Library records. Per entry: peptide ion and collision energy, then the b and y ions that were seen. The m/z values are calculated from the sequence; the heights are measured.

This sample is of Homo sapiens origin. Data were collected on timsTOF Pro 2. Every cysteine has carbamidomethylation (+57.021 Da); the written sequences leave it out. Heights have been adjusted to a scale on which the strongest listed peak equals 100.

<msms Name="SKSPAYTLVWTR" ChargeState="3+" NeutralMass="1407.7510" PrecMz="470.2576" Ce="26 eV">
<mzs>462.246 561.314 634.320 674.398 775.446 848.451 938.509</mzs>
<intensities>59 35 37 36 41 100 32</intensities>
<ann>"y3" "y4" "b6" "y5" "y6" "b8" "y7"</ann>
</msms>

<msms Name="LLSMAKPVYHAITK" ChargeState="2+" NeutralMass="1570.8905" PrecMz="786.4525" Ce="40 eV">
<mzs>227.175 248.160 314.207 361.245 432.282 445.248 516.285 569.341 644.380 928.525 1003.565 1056.620 1127.657 1140.623 1211.661 1258.698 1324.745 1345.730</mzs>
<intensities>28 18 73 100 17 22 18 39 8 93 28 26 43 20 17 40 8 39</intensities>
<ann>"b2" "y2" "b3" "y3" "y4" "b4" "b5" "y5" "b6" "y8" "b9" "y9" "y10" "b10" "b11" "y11" "b12" "y12"</ann>
</msms>

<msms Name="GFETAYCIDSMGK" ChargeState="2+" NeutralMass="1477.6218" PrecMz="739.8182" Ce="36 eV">
<mzs>205.097 334.140 335.175 422.207 435.187 506.225 537.234 650.318 669.288 810.348 829.319 973.412 1044.449 1145.497 1274.539 1275.502</mzs>
<intensities>63 36 47 23 48 29 100 25 24 76 36 25 36 48 42 21</intensities>
<ann>"b2" "b3" "y3" "y4" "b4" "b5" "y5" "y6" "b6" "y7" "b7" "y8" "y9" "y10" "y11" "b11"</ann>
</msms>